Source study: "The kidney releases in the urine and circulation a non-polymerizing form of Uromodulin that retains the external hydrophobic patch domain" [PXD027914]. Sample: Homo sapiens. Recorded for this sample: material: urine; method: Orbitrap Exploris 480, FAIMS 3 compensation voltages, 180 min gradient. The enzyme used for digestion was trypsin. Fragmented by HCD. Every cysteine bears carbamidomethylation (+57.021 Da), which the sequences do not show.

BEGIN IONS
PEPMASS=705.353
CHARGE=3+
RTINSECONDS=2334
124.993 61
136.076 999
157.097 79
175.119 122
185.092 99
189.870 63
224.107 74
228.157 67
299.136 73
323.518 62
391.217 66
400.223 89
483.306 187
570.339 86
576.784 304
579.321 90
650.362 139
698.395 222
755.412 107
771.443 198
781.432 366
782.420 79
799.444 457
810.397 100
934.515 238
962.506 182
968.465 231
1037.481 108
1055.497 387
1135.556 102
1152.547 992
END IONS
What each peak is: {"y1": 175.119, "y4": 579.321, "y5": 650.362, "y6": 810.397, "y8": 968.465, "y9": 1055.497, "y10": 1152.547, "y10^2": 576.784, "b5": 483.306, "b6": 570.339, "b7": 698.395, "b8": 799.444, "b8^2": 400.223, "b9": 962.506, "y9-H2O": 1037.481, "b8-H2O": 781.432, "b8-NH3": 782.420, "b8-H2O^2": 391.217, "a9": 934.515, "internal PS-CO": 157.097, "internal PS": 185.092, "immonium Y": 136.076}
Best candidate: VRGAVSQTYPSGTCAYIQR (near certain)
Modified residues: only the fixed ones
Calculated mass: 2113.0375 Da
Matched intensity: 87%
Bond coverage: 11 of 18
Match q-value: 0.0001
Observed mass: 2113.037 Da
Order not shown by the fragments: V1-V5, G12-T13, Y16-Q18